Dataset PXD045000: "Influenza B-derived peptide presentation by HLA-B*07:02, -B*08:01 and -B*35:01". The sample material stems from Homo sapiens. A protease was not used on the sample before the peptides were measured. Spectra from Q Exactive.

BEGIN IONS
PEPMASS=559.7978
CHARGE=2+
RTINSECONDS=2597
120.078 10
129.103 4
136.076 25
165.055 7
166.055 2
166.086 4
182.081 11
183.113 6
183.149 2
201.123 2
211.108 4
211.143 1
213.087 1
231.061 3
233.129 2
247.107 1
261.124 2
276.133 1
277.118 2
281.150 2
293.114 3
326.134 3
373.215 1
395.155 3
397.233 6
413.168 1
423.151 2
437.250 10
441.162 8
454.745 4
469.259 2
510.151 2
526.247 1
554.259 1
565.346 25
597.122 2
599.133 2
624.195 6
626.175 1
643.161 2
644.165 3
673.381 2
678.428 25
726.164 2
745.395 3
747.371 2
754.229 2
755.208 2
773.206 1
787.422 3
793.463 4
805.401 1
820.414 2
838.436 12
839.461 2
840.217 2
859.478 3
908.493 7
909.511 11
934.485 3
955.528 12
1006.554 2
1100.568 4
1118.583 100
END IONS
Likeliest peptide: [Gln->pyro-Glu]-QVDDIKRVY (99%)
Modified residues: cyclisation to pyroglutamate on the N-terminus; Chemical formula: C50H79N13O16; Monoisotopic mass: 1117.5768 Da; Mass error: +3.8 ppm; Share of listed intensity explained: 65%; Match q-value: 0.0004; Taxon: Homo sapiens
Peak assignments:
m/z 136.08: immonium Y
m/z 182.08: y1
m/z 183.11: a2
m/z 211.11: b2
m/z 281.15: y2
m/z 326.13: b3
m/z 397.23: y6^2+
m/z 413.17: a4
m/z 423.15: b4-H2O
m/z 437.25: y3
m/z 441.16: b4
m/z 454.75: y7^2+
m/z 469.26: b8^2+
m/z 565.35: y4
m/z 678.43: y5
m/z 793.46: y6
m/z 838.44: b7
m/z 1118.58: p